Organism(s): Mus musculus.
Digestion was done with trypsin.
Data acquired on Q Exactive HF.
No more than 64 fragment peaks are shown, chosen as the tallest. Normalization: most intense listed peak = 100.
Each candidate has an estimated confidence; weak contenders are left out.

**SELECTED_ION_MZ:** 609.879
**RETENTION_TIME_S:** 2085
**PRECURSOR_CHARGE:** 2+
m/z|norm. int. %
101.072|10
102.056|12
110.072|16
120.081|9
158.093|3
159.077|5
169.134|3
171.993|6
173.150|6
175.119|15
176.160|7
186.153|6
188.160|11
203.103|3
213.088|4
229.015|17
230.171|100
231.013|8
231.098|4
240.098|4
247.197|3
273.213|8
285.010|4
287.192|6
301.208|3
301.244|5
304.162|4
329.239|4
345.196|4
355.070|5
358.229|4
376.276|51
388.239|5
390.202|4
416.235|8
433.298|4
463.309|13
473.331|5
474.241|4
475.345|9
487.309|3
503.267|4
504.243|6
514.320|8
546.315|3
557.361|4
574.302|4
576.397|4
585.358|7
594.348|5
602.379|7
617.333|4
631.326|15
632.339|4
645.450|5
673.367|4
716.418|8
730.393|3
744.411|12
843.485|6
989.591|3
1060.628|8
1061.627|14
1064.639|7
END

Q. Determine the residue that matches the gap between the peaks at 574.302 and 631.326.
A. They sit 57.024 apart, and that matches glycine (G) (residue mass 57.021).

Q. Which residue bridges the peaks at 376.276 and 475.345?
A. The spacing comes out at 99.069. That corresponds to valine (V), residue mass 99.068.

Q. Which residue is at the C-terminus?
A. Lysine (K)

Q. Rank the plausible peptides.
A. (tmt)-GESAGIVK(tmt), probability 99%

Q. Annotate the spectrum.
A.
102.056 immonium E
230.171 intact tag
287.192 b1
376.276 y1
388.239 a2
416.235 b2
475.345 y2
503.267 b3
574.302 b4
631.326 b5
645.450 y4
716.418 a6
744.411 b6
843.485 b7

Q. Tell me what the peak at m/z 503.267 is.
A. The peak at m/z 503.267 belongs to b3, i.e. the first 3 residues (GES), charge 1+.